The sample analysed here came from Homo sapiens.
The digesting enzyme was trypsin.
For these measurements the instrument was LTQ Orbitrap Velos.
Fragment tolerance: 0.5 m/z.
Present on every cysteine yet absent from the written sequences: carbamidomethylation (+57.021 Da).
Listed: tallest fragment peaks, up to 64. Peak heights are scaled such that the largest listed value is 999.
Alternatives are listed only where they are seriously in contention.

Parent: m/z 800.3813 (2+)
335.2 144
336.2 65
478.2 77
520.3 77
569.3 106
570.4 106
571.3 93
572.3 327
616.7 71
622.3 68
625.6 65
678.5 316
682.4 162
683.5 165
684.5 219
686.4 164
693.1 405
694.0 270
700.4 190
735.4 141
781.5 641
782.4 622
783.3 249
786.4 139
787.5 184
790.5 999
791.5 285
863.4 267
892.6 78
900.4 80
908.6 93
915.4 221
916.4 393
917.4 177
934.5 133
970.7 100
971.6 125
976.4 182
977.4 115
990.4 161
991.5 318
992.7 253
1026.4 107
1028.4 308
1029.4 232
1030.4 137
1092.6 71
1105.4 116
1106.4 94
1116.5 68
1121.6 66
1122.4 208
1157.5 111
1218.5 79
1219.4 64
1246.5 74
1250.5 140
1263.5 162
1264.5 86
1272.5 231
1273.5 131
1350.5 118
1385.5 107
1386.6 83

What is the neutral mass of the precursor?
From (m/z − 1.00728) × 2 we get 1598.748 Da.

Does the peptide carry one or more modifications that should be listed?
Yes, the peptide is modified: a heavy SILAC label on R12.

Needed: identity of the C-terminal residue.
Arginine, written R.

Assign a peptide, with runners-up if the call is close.
WYQMGAYQPFFR[Label:13C(6)]
Confidence: 99%
Also possible: -

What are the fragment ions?
b_3	478.2
y_4	572.3
y_5-H2O	682.4
y_5	700.4
y_6	863.4
b_7	900.4
y_7	934.5
y_8	991.5
y_8 isotope	992.7
b_8	1028.4
b_8 isotope	1029.4
y_9	1122.4
y_10	1250.5
b_10	1272.5
b_10 isotope	1273.5